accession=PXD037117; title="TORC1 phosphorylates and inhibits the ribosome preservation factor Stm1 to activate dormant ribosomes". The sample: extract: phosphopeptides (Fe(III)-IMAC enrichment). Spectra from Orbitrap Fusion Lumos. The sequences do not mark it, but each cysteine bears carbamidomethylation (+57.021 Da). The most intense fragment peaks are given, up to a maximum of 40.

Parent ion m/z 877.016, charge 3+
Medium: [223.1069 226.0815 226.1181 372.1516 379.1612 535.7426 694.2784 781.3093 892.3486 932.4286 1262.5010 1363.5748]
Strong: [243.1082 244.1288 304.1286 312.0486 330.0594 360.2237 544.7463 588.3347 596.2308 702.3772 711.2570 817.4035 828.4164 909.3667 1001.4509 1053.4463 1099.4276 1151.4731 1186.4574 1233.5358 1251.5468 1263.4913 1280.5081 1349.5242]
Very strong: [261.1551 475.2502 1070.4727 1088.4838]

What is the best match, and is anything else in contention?
ASYGSGGNSQNQEYSS(+79.97)DDNIDVNK
ID confidence: 98%

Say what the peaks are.
| m/z | ion |
|---|---|
| 261.1551 | y2 |
| 360.2237 | y3 |
| 475.2502 | y4 |
| 588.3347 | y5 |
| 702.3772 | y6 |
| 817.4035 | y7 |
| 932.4286 | y8 |
| 1099.4276 | y9 |
| 1186.4574 | y10 |
| 1349.5242 | y11 |
| 379.1612 | b4 |
| 694.2784 | b8 |
| 781.3093 | b9 |
| 909.3667 | b10 |
| 1151.4731 | b12 |
| 1280.5081 | b13 |
| 244.1288 | y2-NH3 |
| 1001.4509 | y9-H3PO4 |
| 1088.4838 | y10-H3PO4 |
| 544.7463 | y10-H3PO4++ |
| 1251.5468 | y11-H3PO4 |
| 304.1286 | b3-H2O |
| 892.3486 | b10-NH3 |
| 1262.5010 | b13-H2O |
| 1263.4913 | b13-NH3 |
| 243.1082 | int. QN |
| 372.1516 | int. NQE |

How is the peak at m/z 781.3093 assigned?
Peak at m/z 781.3093, assigned b9: the first 9 residues (ASYGSGGNS), charge 1+.

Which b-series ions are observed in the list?
b4, b8, b9, b10, b12 and b13.